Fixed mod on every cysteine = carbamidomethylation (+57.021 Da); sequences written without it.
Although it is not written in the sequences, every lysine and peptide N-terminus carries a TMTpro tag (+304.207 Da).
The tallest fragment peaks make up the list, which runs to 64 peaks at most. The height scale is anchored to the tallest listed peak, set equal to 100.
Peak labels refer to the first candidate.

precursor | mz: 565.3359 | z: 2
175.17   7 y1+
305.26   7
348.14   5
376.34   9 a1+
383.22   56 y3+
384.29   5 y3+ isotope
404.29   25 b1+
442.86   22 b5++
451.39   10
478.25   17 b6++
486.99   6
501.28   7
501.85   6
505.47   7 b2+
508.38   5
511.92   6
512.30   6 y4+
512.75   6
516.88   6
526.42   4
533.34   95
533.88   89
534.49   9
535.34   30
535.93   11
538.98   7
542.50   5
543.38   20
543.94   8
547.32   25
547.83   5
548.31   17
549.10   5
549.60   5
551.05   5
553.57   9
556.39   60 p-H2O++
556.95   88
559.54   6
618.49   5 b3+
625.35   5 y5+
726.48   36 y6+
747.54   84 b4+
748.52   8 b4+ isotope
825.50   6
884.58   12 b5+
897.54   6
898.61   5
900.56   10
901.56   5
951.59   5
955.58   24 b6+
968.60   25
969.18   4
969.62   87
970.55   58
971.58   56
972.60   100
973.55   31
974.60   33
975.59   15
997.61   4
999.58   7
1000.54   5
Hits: {"VTIEHAR": "confident"}
PTMs: only the fixed ones; Chemical formula: C43[13C]7H85N13[15N]2O14; Precursor error: -0.3 ppm; Bonds covered: 6 of 6

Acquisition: Sample source (organism): Homo sapiens. The sample: material: cultured cells; extract: OOPS interface (RNA-bound proteins); mixed conditions: mesothelioma patient-derived cell lines 7T, 8T, 13T and healthy primary control cells. Digest: trypsin. Instrument: Orbitrap Fusion Lumos, CID. Expect fragment mass errors of up to 0.5 m/z.